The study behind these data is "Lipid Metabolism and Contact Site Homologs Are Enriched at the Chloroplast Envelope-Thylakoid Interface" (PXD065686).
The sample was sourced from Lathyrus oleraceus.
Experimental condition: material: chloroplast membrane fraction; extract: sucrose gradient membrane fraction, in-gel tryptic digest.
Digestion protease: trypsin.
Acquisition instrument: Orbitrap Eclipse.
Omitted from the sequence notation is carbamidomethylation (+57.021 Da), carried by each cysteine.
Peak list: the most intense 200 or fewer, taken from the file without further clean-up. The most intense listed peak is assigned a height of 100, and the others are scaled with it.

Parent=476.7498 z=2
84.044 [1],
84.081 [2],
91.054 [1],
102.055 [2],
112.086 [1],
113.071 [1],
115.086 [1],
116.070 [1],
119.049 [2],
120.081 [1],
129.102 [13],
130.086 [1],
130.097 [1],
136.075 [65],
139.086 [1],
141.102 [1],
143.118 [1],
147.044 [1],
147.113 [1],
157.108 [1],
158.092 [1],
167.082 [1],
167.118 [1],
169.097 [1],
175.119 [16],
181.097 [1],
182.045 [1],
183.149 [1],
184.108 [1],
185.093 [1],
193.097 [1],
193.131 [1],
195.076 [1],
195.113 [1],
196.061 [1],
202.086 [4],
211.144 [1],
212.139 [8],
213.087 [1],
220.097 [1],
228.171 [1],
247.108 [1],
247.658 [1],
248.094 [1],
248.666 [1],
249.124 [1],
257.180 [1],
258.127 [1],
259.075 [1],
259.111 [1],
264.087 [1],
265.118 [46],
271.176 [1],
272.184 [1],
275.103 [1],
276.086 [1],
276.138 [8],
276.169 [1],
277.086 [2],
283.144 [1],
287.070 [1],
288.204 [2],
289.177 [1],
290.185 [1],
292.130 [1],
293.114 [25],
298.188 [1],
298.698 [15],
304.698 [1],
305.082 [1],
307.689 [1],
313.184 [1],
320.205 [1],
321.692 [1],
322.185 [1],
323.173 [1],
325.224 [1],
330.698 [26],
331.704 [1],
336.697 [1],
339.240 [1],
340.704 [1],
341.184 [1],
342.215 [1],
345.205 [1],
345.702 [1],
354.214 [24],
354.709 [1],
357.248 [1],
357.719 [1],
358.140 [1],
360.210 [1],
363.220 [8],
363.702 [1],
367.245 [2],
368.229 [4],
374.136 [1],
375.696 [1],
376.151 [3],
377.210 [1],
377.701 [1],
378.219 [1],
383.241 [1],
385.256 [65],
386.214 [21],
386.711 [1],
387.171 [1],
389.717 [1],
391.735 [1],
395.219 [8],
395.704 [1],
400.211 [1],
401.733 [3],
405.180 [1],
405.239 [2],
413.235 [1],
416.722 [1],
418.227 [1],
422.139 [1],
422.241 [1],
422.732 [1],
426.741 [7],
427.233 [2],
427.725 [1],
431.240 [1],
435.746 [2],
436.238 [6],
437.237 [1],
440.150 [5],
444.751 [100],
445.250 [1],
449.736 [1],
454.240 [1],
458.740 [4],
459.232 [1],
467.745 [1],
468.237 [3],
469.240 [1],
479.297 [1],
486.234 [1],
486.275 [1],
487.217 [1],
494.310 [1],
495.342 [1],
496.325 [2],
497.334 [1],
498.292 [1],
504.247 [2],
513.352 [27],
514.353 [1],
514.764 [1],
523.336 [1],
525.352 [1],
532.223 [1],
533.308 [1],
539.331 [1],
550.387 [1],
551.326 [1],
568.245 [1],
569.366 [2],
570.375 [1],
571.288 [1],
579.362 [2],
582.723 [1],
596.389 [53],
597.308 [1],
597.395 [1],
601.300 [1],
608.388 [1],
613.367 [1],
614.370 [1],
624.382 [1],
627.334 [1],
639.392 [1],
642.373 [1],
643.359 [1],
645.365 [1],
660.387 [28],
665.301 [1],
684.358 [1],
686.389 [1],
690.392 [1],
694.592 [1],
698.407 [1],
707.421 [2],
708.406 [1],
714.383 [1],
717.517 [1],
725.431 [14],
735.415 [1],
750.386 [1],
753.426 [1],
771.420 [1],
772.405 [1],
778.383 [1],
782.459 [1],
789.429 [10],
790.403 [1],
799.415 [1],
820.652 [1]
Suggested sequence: YEM[Oxidation]KPIR
How sure: 0.99
Next best: none close
Formula: C42H69N11O12S | Precursor error: +0.3 ppm | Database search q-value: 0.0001 | Precursor neutral mass: 951.485 Da
Peak annotations: 84.044 [imm. E-18]; 84.081 [imm. K-17]; 102.055 [imm. E]; 112.086 [imm. R-17]; 136.075 [imm. Y]; 157.108 [y1-18]; 158.092 [y1-17]; 175.119 [y1]; 183.149 [PI-28 internal]; 211.144 [PI internal]; 248.666 [y4-17^2]; 257.180 [y4^2]; 259.075 [EM[Oxidation]-18 internal]; 265.118 [a2]; 271.176 [y2-17]; 275.103 [b2-18]; 276.138 [M[Oxidation]K internal]; 277.086 [EM[Oxidation] internal]; 288.204 [y2]; 293.114 [b2]; 298.698 [y5-64^2]; 322.185 [y5-17^2]; 330.698 [y5^2]; 339.240 [KPI internal]; 363.220 [y6-64^2]; 367.245 [y3-18]; 368.229 [y3-17]; 376.151 [b3-64]; 385.256 [y3]; 386.214 [y6-18^2]; 387.171 [EM[Oxidation]K-18 internal]; 395.219 [y6^2]; 405.180 [EM[Oxidation]K internal]; 422.139 [b3-18]; 440.150 [b3]; 444.751 [precursor-64^2]; 445.250 [precursor-64^2+i]; 467.745 [precursor-18^2]; 468.237 [precursor-17^2]; 486.275 [M[Oxidation]KPI internal]; 495.342 [y4-18]; 496.325 [y4-17]; 504.247 [b4-64]; 513.352 [y4]; 514.353 [y4+i]; 568.245 [b4]; 596.389 [y5-64]; 597.395 [y5-64+i]; 601.300 [b5-64]; 643.359 [y5-17]; 660.387 [y5]; 665.301 [b5]; 714.383 [b6-64]; 725.431 [y6-64]; 750.386 [a6]; 771.420 [y6-18]; 772.405 [y6-17]; 778.383 [b6]; 789.429 [y6]